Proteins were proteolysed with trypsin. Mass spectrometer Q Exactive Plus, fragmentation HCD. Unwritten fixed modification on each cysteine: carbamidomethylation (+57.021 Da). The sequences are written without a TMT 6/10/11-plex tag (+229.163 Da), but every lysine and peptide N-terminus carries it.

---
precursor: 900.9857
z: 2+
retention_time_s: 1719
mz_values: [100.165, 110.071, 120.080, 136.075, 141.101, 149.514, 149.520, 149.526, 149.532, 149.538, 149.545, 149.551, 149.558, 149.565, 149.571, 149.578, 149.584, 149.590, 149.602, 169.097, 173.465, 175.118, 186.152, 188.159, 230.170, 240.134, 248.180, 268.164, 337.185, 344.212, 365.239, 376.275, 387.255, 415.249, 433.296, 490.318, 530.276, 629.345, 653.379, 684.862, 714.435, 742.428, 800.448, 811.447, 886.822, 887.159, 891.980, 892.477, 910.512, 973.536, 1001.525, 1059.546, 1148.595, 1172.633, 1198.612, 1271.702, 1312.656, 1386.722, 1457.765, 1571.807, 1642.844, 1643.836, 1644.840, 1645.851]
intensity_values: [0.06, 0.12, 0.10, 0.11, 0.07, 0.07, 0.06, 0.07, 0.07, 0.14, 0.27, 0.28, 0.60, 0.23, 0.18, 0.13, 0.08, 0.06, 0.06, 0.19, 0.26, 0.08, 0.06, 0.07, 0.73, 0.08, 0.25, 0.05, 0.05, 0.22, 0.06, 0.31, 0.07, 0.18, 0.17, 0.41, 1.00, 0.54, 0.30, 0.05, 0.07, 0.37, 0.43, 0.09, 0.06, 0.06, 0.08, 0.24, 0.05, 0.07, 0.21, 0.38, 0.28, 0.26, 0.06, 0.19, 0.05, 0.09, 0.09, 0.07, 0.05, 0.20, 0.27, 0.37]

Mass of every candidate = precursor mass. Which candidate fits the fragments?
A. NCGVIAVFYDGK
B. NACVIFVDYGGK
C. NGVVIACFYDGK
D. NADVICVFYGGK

Option D. The matched b and y ions number 4 for A, 9 for B, 4 for C and 17 for D.

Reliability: high, 99%
Matched peaks: imm(F) = 120.080 | imm(Y) = 136.075 | intact tag = 230.170 | b1 = 344.212 | y1 = 376.275 | a2 = 387.255 | b2 = 415.249 | y2 = 433.296 | y3 = 490.318 | b3 = 530.276 | b4 = 629.345 | y4 = 653.379 | y10-H2O++ = 684.862 | a5 = 714.435 | b5 = 742.428 | y5 = 800.448 | precursor-H2O++ = 891.980 | precursor-NH3++ = 892.477 | a7 = 973.536 | b7 = 1001.525 | y7 = 1059.546 | b8 = 1148.595 | y8 = 1172.633 | y9 = 1271.702 | y10 = 1386.722 | y11 = 1457.765